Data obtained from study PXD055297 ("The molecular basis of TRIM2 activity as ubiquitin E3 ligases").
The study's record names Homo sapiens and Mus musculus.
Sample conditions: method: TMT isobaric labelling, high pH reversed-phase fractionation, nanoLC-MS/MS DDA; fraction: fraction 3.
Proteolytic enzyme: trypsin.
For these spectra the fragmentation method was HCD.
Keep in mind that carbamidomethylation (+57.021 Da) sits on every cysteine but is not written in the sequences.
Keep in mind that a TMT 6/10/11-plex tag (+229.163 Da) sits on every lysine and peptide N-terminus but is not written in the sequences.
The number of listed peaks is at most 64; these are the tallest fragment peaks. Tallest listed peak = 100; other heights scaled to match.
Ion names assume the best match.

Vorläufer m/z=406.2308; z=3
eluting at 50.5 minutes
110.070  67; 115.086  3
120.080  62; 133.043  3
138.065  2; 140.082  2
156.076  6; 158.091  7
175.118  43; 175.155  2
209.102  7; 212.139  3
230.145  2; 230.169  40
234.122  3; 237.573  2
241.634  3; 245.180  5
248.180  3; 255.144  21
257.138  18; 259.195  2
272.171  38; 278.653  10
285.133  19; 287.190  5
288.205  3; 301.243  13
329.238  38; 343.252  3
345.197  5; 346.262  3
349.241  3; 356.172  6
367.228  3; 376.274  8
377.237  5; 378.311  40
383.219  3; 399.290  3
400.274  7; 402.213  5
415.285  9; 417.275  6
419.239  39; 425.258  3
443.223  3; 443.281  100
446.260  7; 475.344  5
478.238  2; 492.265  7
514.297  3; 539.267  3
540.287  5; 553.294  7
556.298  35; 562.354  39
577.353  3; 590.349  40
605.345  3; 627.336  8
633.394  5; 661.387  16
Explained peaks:
175.118,y1
272.171,y2
419.239,y3
556.298,y4
278.653,y4++
627.336,y5
329.238,b1
443.281,b2
590.349,b3
661.387,b4
158.091,y1-NH3
255.144,y2-NH3
402.213,y3-NH3
539.267,y4-NH3
301.243,a1
415.285,a2
562.354,a3
633.394,a4
209.102,int(AH)
257.138,int(HF-CO)
285.133,int(HF)
356.172,int(FAH)
110.070,immonium H
120.080,immonium F
230.169,whole tag
Top candidate: VNFAHFPR [99%]
Mods: only the fixed ones | Calculated mass: 1215.6716 Da | Precursor mass error: -0.8 ppm | Bond coverage: 7 of 7 | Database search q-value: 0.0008 | Measured neutral mass: 1215.671 Da | Residues the ladder does not order: none